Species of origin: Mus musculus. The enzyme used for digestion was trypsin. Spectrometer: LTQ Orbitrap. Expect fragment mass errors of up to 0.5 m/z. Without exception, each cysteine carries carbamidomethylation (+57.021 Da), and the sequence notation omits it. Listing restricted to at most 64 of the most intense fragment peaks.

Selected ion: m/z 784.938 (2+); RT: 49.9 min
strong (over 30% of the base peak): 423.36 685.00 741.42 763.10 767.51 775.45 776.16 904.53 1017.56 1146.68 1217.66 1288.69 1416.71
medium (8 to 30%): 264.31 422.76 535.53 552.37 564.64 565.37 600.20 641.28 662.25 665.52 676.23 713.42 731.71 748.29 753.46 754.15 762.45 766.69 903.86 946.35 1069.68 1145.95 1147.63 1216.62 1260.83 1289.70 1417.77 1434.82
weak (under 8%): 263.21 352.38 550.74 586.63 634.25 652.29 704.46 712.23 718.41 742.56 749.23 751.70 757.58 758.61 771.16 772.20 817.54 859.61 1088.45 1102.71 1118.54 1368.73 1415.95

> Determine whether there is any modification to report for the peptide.
Yes; a heavy SILAC label on R6 and a heavy SILAC label on K14.

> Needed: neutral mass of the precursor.
It is 1567.861 Da, since (m/z − 1.00728) × 2 gives that value.

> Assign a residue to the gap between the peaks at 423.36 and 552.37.
The spacing comes out at 129.01. That corresponds to glutamate (E), residue mass 129.04.

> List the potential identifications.
TVSPDR[+6.0201]LELEAAQK[+6.0201] (high)

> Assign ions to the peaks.
| m/z | ion |
|---|---|
| 1146.68 | b10 |
| 1288.69 | b12 |
| 685.00 | y12(2+) |
| 776.16 | precursor-H2O(2+) |
| 1416.71 | b13 |
| 775.45 | b7 |
| 1217.66 | b11 |
| 904.53 | b8 |
| 1017.56 | b9 |
| 423.36 | y4 |
| 535.53 | y9(2+) |
| 1069.68 | y9 |
| 665.52 | y6 |
| 641.28 | y11(2+) |
| 1417.77 | b13 M+1 |
| 1147.63 | b10 M+1 |
| 1289.70 | b12 M+1 |
| 552.37 | y5 |
| 662.25 | b6 |
| 1368.73 | y12 |
| 352.38 | y3 |
| 263.21 | y2-H2O |
| 757.58 | b7-H2O |
| 634.25 | a6 |

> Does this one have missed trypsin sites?
It has none.